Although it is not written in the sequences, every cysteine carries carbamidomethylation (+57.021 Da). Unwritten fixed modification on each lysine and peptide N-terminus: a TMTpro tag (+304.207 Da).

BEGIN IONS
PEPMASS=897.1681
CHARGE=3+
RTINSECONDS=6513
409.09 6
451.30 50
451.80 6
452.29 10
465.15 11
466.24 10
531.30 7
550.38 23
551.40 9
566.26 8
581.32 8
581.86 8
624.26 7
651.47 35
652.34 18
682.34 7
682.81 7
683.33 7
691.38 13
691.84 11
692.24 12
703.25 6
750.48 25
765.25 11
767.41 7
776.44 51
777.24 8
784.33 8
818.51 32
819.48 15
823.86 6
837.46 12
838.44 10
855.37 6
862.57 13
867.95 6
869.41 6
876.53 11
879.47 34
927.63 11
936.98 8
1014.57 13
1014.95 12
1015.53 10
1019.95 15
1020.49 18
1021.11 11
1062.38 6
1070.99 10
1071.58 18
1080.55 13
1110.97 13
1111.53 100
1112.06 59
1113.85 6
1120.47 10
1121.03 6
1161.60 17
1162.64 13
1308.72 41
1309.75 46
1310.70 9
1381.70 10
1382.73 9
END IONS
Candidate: VSVEVPVFFPGFDAGWTVK, probability 99%
Molecular formula: C118[13C]14H195N23[15N]4O32
Mass error: +0.5 ppm
Intensity explained: 38%
Bond coverage: 10 of 18
Protein: Putative septum site-determining protein (KY5_5138, A0A291QF65)
Residues: 509-527
Organism: Streptomyces formicae
Annotation: 451.30 -> y1, 550.38 -> y2, 551.40 -> y2 M+1, 581.32 -> b8^2, 651.47 -> y3, 652.34 -> y3 M+1, 682.34 -> y10-H2O^2, 691.84 -> y10^2, 703.25 -> b10^2, 765.25 -> y11^2, 818.51 -> b5, 837.46 -> y4, 876.53 -> y5-H2O, 936.98 -> y14^2, 1014.57 -> b7, 1020.49 -> b16^2, 1070.99 -> b17^2, 1080.55 -> y7, 1161.60 -> b8, 1162.64 -> b8 M+1, 1308.72 -> b9, 1381.70 -> y10, 1382.73 -> y10 M+1

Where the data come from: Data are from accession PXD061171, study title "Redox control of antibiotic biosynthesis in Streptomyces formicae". Material from Streptomyces formicae was analysed. Sample conditions: material: whole-cell biomass; medium: SFM agar; time: 5 days growth. Digestion was done with trypsin. The measurements used Orbitrap Eclipse as the mass spectrometer and CID for fragmentation. The fragment scans are low resolution (about ±0.5 m/z).